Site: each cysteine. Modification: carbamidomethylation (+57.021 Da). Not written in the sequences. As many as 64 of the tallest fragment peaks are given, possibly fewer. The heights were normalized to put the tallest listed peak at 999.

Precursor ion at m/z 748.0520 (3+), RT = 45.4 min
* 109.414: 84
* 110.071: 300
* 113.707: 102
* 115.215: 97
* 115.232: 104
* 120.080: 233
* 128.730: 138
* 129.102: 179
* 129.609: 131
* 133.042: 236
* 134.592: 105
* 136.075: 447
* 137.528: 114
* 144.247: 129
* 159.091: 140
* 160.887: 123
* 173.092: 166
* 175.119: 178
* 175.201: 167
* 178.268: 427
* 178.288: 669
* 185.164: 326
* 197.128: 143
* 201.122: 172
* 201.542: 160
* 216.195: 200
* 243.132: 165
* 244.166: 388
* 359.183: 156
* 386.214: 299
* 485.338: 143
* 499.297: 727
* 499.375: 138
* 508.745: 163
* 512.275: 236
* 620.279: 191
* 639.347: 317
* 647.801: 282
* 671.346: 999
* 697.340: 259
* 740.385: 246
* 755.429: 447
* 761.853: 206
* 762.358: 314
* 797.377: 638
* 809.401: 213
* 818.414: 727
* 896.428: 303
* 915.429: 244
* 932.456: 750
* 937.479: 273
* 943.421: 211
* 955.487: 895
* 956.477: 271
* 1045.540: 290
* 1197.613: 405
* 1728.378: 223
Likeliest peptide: KPANDITSQLEINFGDLGRPG
Probability: 99%
Modified residues: none
Formula: C97H156N28O33
Error: -2.1 ppm
Share of listed intensity explained: 41%
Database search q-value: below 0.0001
From protein: SERPINE1 mRNA-binding protein 1 (SERBP1, Q8NC51)
Protein positions: 346-366
Organism: Homo sapiens
Measured neutral mass: 2241.134 Da
Cleavage: one end was not made by the enzyme
Stretches of unproven order: K1-I6, S8-Q9, L10-E11, G15-D16, G18-R19, P20-G21
Ion assignments:
671.346  y7
955.487  b9
932.456  y9
499.297  y5
818.414  y8
1197.613  b11
639.347  b6
386.214  y4
1045.540  y10
937.479  b9-H2O
740.385  b7
915.429  y9-NH3
120.080  F immonium
173.092  y2
243.132  int(LE)

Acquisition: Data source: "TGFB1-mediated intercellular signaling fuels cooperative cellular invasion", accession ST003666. The sample comes from Homo sapiens. Sample details: material: conditioned medium; strain: leader subpopulation. Protein digestion was performed with trypsin. Measured on Thermo Orbitrap Fusion Lumos Tribrid (HCD).